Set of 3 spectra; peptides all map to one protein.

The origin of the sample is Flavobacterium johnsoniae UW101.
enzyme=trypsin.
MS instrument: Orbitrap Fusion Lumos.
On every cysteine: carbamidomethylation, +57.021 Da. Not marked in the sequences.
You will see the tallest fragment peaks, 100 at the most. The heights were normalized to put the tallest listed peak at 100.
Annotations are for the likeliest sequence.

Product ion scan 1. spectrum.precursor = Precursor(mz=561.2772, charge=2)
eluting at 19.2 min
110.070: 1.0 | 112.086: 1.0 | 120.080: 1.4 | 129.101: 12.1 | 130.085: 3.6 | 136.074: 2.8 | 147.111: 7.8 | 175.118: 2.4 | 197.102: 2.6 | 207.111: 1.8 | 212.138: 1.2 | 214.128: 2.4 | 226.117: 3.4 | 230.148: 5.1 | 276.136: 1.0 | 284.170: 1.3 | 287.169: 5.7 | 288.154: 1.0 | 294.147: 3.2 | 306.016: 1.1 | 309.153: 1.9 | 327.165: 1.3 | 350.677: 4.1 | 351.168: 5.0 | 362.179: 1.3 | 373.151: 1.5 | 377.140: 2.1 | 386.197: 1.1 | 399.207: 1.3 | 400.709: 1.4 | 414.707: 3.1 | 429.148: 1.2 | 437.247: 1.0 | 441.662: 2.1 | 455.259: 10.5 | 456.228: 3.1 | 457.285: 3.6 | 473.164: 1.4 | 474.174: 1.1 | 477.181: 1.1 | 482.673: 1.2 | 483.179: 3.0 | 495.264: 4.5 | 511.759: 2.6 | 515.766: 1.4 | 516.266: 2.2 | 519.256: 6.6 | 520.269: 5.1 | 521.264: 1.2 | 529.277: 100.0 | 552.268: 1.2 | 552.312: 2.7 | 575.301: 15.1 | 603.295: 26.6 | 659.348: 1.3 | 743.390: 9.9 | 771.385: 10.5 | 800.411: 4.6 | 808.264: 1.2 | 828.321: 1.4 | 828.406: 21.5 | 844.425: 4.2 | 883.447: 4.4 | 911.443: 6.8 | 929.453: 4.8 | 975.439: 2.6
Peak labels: 147.111 y1 +K, 294.147 y2 +M[+15.9949], 351.168 y3 +G, 519.256 y5 +PA, 362.179 y7++ +GF, 214.128 b2 +GR, 399.207 b5 +GGA, 456.228 b6 +G, 603.295 b7 +F, 350.677 b8++ +P, 771.385 b9 +A, 386.197 b9++, 828.406 b10 +G, 414.707 b10++, 975.439 b11 +M[+15.9949], 129.101 y1-H2O, 130.085 y1-NH3, 230.148 y2-CH4SO, 276.136 y2-H2O, 287.169 y3-CH4SO, 455.259 y5-CH4SO, 659.348 y7-CH4SO, 844.425 y10-CH4SO, 197.102 b2-NH3, 911.443 b11-CH4SO, 575.301 a7, 743.390 a9, 800.411 a10, 529.277 precursor-CH4SO++, 552.268 precursor-H2O++, 226.117 internal-PAG, 373.151 internal-PAGM[+15.9949], 112.086 imm. R-NH3, 120.080 imm. F
Sequence: GRGGAGFPAGM[+15.9949]K - 0.99

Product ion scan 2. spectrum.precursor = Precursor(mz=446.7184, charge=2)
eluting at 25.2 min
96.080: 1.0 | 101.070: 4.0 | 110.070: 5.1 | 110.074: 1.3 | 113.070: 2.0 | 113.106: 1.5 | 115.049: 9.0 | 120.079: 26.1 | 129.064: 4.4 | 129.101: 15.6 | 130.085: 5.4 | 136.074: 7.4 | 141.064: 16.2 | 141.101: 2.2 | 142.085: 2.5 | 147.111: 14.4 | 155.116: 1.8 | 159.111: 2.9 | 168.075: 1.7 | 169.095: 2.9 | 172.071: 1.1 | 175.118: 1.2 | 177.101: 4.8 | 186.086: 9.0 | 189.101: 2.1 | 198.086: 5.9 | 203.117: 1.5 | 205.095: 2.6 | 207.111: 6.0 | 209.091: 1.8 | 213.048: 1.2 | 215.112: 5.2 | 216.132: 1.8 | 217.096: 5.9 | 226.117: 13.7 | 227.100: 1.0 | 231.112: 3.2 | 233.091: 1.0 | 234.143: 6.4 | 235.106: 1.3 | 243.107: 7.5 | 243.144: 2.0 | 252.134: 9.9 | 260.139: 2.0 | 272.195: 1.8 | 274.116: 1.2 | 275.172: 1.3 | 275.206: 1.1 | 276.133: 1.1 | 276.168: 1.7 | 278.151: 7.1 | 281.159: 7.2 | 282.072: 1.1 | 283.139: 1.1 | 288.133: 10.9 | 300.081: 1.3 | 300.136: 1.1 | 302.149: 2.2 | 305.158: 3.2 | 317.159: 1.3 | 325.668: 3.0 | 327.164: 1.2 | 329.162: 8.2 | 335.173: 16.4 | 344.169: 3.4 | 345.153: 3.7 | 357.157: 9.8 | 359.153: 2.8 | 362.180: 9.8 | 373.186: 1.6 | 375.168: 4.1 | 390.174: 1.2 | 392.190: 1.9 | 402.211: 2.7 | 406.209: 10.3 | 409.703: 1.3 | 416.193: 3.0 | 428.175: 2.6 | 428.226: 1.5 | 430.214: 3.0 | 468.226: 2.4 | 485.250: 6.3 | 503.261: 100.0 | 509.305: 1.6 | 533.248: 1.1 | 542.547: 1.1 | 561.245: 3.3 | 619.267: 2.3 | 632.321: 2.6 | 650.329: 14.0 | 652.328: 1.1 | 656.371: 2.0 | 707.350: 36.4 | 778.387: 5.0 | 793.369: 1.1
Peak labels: 147.111 y1 +K, 278.151 y2 +M, 335.173 y3 +G, 406.209 y4 +A, 503.261 y5 +P, 252.134 y5++, 650.329 y6 +F, 325.668 y6++, 707.350 y7 +G, 778.387 y8 +A, 115.049 b2 +GG, 186.086 b3 +A, 243.107 b4 +G, 390.174 b5 +F, 129.101 y1-H2O, 130.085 y1-NH3, 260.139 y2-H2O, 168.075 b3-H2O, 215.112 a4, 362.180 a5, 101.070 internal-GA-CO, 129.064 internal-GA, 141.101 internal-PA-CO, 169.095 internal-PA, 177.101 internal-GF-CO, 205.095 internal-GF, 226.117 internal-PAG, 276.133 internal-AGF, 302.149 internal-GFP, 357.157 internal-PAGM, 373.186 internal-AGFP, 120.079 imm. F
Sequence: GGAGFPAGMK - 0.99

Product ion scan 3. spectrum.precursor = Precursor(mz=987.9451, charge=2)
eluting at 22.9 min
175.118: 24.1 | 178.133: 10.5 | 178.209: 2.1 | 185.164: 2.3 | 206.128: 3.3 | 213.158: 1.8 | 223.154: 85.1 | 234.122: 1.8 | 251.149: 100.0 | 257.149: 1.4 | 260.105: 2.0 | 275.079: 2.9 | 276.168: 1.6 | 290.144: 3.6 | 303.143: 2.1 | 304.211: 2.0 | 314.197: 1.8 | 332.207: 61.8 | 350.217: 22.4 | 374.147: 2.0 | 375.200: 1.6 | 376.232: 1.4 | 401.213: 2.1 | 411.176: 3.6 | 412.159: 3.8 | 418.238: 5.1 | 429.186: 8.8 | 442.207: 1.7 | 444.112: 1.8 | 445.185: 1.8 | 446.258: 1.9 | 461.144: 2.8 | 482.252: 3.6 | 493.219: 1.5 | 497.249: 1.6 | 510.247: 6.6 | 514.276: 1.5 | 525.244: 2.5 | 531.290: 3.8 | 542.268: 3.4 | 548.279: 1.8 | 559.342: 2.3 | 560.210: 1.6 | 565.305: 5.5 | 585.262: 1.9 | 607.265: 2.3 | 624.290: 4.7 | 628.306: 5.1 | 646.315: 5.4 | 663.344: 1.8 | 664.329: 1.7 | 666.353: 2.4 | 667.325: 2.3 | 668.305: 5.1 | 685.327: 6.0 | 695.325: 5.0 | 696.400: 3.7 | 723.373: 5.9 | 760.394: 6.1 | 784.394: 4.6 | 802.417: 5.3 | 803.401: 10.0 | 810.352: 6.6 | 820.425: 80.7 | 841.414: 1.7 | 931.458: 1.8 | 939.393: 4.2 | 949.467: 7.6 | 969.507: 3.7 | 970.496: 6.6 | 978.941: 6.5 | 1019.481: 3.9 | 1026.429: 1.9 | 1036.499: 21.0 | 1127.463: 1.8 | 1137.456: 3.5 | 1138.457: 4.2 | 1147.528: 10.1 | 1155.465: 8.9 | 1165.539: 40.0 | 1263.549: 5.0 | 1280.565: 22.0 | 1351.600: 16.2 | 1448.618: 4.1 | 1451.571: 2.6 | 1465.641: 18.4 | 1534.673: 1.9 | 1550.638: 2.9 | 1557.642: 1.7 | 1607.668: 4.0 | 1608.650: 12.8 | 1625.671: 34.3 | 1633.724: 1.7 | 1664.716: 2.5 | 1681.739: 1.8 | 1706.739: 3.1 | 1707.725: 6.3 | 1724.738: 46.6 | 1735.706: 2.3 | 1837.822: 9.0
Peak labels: 175.118 y1 +R, 290.144 y2 +D, 418.238 y3 +K, 565.305 y4 +F, 666.353 y5 +T, 723.373 y6 +G, 820.425 y7 +P, 949.467 y8 +E, 1036.499 y9 +S, 1165.539 y10 +E, 1280.565 y11 +D, 1351.600 y12 +A, 1465.641 y13 +N, 1625.671 y14 +C, 1724.738 y15 +V, 1837.822 y16 +L, 251.149 b2 +HL, 350.217 b3 +V, 510.247 b4 +C, 624.290 b5 +N, 695.325 b6 +A, 810.352 b7 +D, 939.393 b8 +E, 1026.429 b9 +S, 1155.465 b10 +E, 1557.642 b14, 401.213 y3-NH3, 548.279 y4-NH3, 802.417 y7-H2O, 803.401 y7-NH3, 931.458 y8-H2O, 1019.481 y9-NH3, 1147.528 y10-H2O, 1263.549 y11-NH3, 1448.618 y13-NH3, 1607.668 y14-H2O, 1608.650 y14-NH3, 1706.739 y15-H2O, 1707.725 y15-NH3, 332.207 b3-H2O, 607.265 b5-NH3, 1137.456 b10-H2O, 223.154 a2, 482.252 a4, 978.941 precursor-H2O++, 185.164 internal-LV-CO, 213.158 internal-LV, 260.105 internal-VC, 275.079 internal-CN, 276.168 internal-FK, 374.147 internal-VCN, 445.185 internal-VCNA, 461.144 internal-CNAD, 531.290 internal-PGTFK, 646.315 internal-PGTFKD, 1138.457 b10-H2O iso1
Sequence: HLVCNADESEPGTFKDR - 0.99

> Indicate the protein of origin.
NADH-quinone oxidoreductase subunit F (nuoF, A5FKK2).

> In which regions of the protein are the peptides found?
GRGGAGFPAGMK (53-64), GGAGFPAGMK (55-64), HLVCNADESEPGTFKDR (77-93).

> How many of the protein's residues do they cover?
Of 456 residues, they cover 29 (6%).